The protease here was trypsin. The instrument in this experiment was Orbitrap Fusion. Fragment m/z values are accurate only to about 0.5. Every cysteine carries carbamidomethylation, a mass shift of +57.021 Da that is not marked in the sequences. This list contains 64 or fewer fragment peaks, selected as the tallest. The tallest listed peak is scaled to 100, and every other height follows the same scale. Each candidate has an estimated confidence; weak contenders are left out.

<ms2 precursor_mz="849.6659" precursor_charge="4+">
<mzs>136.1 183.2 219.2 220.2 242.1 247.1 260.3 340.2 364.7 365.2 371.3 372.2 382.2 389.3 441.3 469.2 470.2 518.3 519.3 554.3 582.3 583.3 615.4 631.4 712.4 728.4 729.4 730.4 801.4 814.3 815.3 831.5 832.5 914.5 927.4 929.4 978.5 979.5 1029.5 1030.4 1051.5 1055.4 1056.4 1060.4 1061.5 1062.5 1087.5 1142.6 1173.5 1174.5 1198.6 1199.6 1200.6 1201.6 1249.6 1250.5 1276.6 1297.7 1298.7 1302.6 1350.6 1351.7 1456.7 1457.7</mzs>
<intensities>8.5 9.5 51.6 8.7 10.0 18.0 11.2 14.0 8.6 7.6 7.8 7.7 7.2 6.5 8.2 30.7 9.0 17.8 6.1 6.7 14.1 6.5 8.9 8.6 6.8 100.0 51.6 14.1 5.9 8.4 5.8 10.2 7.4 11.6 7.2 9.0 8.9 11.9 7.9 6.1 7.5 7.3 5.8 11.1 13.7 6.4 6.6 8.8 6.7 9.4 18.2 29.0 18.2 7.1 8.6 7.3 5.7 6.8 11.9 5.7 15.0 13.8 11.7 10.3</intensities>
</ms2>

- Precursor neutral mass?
  The m/z less the proton mass (1.00728), all multiplied by 4, is 3394.634 Da.

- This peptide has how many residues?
  Number of residues: 30.

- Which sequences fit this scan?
  FVLSAGHGCMLQYALM(ox)HLTGYDSVPIEEIK
Certainty: 90%
Alternatives: FVLSAGHGCM(ox)LQYALMHLTGYDSVPIEEIK, probability 10%

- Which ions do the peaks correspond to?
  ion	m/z
y2 +IK	260.3
y3 +E	389.3
y5 +IE	631.4
y6 +P	728.4
y6++	364.7
y8 +SV	914.5
y9 +D	1029.5
y11 +GY	1249.6
y12 +T	1350.6
b2 +FV	247.1
b7	712.4
b9 +GC	929.4
b10 +M	1060.4
b11 +L	1173.5
y2-H2O	242.1
y3-H2O	371.3
y10-H2O	1174.5
a2	219.2
y4 or b5	518.3
immonium Y	136.1
y6 13C	729.4
y9 13C	1030.4
y11 13C	1250.5
y12 13C	1351.7

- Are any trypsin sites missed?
  None were missed.